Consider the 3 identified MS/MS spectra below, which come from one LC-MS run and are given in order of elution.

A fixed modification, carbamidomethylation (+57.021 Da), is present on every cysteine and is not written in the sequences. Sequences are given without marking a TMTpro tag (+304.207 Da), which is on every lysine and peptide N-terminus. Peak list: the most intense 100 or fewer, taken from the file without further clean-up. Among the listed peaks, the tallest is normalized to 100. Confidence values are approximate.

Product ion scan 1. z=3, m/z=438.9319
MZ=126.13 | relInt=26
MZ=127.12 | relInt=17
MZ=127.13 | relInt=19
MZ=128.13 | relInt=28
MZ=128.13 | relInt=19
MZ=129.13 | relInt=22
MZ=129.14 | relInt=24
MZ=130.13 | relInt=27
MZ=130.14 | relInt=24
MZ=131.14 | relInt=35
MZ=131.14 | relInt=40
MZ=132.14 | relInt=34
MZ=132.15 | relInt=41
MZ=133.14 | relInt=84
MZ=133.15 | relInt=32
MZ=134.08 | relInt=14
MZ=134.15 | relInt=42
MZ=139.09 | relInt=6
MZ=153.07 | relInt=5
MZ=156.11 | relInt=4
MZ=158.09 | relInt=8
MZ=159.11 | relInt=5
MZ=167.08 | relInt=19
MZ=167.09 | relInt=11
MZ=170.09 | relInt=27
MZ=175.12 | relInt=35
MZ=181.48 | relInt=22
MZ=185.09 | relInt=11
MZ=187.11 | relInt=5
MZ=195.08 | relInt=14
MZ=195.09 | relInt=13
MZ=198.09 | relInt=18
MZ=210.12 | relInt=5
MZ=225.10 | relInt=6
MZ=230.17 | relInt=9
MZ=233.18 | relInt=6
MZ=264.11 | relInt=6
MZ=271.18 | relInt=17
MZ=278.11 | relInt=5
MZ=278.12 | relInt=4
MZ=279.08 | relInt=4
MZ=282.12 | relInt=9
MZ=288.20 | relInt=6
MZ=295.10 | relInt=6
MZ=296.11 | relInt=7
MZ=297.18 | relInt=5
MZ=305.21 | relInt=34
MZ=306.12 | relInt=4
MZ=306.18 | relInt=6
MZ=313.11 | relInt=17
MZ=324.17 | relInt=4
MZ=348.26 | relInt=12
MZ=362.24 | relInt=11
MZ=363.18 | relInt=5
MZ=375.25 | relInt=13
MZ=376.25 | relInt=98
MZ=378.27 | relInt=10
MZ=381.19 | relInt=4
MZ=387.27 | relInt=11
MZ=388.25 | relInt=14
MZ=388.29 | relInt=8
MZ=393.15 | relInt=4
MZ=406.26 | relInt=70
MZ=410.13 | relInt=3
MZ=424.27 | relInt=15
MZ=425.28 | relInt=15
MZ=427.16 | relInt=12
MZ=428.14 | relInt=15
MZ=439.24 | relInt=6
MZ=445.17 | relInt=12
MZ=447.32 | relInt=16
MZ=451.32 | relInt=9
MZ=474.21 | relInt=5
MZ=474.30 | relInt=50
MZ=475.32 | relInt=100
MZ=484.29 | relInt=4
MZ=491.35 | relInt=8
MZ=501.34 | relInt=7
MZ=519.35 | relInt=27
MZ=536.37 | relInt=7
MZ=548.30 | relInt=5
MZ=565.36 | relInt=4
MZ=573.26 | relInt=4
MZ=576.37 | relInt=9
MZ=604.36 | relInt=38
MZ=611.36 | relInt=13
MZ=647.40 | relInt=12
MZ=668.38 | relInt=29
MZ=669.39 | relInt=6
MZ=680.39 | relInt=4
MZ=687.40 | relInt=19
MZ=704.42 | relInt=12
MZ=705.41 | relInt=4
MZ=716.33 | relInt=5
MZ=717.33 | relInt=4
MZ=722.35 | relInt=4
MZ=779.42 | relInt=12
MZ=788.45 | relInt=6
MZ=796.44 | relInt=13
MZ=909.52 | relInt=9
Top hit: TLQGHSVIR (confidence 0.99)
Peak assignments:
  126.13 tag reporter
  127.12 tag reporter
  127.13 tag reporter
  128.13 tag reporter
  128.13 tag reporter
  129.13 tag reporter
  129.14 tag reporter
  130.13 tag reporter
  130.14 tag reporter
  131.14 tag reporter
  131.14 tag reporter
  132.14 tag reporter
  132.15 tag reporter
  133.14 tag reporter
  133.15 tag reporter
  134.15 tag reporter
  158.09 y1-NH3
  175.12 y1
  264.11 int(GHS-H2O)
  271.18 y2-NH3
  282.12 int(GHS)
  288.20 y2
  297.18 y5-H2O^2+
  305.21 intact tag
  306.18 y5^2+
  324.17 int(HSV)
  378.27 a1
  381.19 int(GHSV)
  387.27 y3
  406.26 b1
  474.30 y4
  491.35 a2
  501.34 b2-H2O
  519.35 b2
  611.36 y5
  647.40 b3
  668.38 y6
  669.39 y6 isotope
  687.40 b4-NH3
  704.42 b4
  779.42 y7-NH3
  796.44 y7
  909.52 y8

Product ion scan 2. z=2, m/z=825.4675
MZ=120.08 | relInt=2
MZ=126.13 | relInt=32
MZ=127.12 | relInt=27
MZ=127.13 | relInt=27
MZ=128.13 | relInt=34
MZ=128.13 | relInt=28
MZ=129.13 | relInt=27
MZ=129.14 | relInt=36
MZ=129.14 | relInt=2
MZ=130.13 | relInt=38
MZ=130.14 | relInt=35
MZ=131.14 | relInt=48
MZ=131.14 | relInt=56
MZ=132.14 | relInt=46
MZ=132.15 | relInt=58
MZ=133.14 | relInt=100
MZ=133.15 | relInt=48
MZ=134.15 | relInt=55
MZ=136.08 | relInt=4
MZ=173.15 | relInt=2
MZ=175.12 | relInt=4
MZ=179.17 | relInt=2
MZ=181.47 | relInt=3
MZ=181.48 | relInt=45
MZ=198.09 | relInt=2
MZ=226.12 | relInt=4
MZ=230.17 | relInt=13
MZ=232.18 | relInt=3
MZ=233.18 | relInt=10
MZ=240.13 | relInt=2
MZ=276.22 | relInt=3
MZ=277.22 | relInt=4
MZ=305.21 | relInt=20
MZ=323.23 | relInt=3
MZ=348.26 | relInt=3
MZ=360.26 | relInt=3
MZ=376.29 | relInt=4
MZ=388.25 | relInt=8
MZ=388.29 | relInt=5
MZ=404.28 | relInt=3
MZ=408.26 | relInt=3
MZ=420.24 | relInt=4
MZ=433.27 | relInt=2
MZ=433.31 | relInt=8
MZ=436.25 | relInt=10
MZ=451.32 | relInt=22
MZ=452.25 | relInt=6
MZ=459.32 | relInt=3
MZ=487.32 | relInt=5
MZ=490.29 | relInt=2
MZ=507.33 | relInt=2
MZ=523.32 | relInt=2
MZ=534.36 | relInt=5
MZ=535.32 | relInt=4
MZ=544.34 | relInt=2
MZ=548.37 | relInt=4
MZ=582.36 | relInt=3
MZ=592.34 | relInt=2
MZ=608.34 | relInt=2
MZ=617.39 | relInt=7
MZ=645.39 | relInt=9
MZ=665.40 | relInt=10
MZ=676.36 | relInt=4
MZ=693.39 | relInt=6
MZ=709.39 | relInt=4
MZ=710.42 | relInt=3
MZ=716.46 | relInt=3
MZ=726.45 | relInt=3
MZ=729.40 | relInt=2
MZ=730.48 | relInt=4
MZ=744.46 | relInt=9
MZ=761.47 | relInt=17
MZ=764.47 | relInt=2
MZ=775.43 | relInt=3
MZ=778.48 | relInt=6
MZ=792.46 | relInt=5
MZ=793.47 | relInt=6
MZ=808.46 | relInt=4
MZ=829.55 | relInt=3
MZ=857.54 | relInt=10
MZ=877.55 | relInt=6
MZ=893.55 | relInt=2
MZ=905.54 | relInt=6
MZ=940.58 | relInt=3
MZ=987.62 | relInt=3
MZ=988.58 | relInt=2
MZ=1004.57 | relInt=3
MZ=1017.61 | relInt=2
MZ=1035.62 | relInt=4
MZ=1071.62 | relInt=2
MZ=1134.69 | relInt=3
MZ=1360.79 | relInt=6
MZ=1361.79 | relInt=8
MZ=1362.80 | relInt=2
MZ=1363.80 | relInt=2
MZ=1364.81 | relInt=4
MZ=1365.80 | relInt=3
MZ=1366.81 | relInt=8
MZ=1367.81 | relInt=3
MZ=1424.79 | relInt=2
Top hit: M(+15.99)VGTVIM(+15.99)MK (confidence 0.85)
Peak assignments:
  126.13 tag reporter
  127.12 tag reporter
  127.13 tag reporter
  128.13 tag reporter
  128.13 tag reporter
  129.13 tag reporter
  129.14 tag reporter
  129.14 tag reporter
  130.13 tag reporter
  130.14 tag reporter
  131.14 tag reporter
  131.14 tag reporter
  132.14 tag reporter
  132.15 tag reporter
  133.14 tag reporter
  133.15 tag reporter
  134.15 tag reporter
  305.21 intact tag
  433.31 y1-H2O
  451.32 y1
  452.25 b1
  487.32 b2-CH4SO
  523.32 a2
  544.34 b3-CH4SO
  582.36 y2
  608.34 b3
  645.39 b4-CH4SO
  665.40 y3-CH4SO
  709.39 b4
  729.40 y3
  744.46 b5-CH4SO
  778.48 y4-CH4SO
  793.47 precursor-CH4SO^2+
  808.46 b5
  857.54 b6-CH4SO
  877.55 y5-CH4SO
  1004.57 b7-CH4SO
  1035.62 y7-CH4SO
  1134.69 y8-CH4SO

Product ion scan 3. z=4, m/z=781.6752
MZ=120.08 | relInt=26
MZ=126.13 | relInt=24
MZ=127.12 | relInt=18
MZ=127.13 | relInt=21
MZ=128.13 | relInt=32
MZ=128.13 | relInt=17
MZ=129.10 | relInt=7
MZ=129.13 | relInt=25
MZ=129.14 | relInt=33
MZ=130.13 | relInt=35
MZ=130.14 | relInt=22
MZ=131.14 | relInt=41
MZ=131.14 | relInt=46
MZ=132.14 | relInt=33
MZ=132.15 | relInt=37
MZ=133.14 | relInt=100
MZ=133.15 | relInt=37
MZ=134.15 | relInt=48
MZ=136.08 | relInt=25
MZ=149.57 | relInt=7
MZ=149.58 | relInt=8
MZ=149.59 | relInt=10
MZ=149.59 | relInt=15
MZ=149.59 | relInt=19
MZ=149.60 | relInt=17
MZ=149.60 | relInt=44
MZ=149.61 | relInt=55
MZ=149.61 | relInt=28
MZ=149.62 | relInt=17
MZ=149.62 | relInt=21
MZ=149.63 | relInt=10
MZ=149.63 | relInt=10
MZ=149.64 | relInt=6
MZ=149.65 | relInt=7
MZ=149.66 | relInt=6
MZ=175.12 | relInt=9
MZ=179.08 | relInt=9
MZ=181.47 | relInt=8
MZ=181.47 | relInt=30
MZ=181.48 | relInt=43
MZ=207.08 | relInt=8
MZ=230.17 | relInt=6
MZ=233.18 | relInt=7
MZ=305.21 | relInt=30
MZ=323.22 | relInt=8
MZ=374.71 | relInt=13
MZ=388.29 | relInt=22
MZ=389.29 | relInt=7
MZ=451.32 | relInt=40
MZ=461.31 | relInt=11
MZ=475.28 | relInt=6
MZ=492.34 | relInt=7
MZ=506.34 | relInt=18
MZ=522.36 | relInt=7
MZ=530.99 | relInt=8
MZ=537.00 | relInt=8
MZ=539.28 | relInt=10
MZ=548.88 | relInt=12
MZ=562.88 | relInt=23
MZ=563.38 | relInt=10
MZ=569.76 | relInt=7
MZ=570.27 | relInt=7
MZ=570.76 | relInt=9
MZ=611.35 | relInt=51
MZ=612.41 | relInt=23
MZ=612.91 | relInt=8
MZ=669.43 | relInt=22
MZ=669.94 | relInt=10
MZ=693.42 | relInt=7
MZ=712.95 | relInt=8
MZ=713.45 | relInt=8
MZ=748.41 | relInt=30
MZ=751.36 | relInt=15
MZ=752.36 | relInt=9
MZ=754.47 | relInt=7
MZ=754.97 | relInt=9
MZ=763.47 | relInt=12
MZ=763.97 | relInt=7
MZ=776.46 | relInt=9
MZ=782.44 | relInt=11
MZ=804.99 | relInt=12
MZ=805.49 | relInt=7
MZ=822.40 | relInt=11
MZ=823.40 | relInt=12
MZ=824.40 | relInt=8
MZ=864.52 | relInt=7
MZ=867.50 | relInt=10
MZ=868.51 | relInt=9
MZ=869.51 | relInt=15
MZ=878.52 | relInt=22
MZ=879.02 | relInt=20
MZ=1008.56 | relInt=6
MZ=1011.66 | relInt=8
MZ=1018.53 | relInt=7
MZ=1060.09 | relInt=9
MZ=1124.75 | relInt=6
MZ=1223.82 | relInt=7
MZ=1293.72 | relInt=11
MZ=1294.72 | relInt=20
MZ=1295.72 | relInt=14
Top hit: M(+15.99)SPDAMNALFKPTIDSIIEHLR (confidence 0.90)
Peak assignments:
  120.08 imm(F)
  126.13 tag reporter
  127.12 tag reporter
  127.13 tag reporter
  128.13 tag reporter
  128.13 tag reporter
  129.13 tag reporter
  129.14 tag reporter
  130.13 tag reporter
  130.14 tag reporter
  131.14 tag reporter
  131.14 tag reporter
  132.14 tag reporter
  132.15 tag reporter
  133.14 tag reporter
  133.15 tag reporter
  134.15 tag reporter
  175.12 y1
  305.21 intact tag
  475.28 b2-CH4SO
  539.28 b2
  751.36 b4
  752.36 b4 isotope
  822.40 b5
  867.50 y7
  868.51 y7 isotope
  1293.72 y11
Likely also present: RPLVLQLVNSTTEYAEFLHCK, charge 4, m/z 782.44; its peaks: y1 451.32, y2 611.35, y3 748.41, y5 1008.56, b6 1011.66, b7 1124.75, b8 1223.82

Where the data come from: Species in the dataset: Homo sapiens and Mus musculus. The sample: run type: fraction series; material: hippocampus; tmt channels: wild type and Crbn knockout mice (4 each); fraction: 14. Digested with trypsin. The fragmentation method was HCD, and the measurements were made on Orbitrap Eclipse.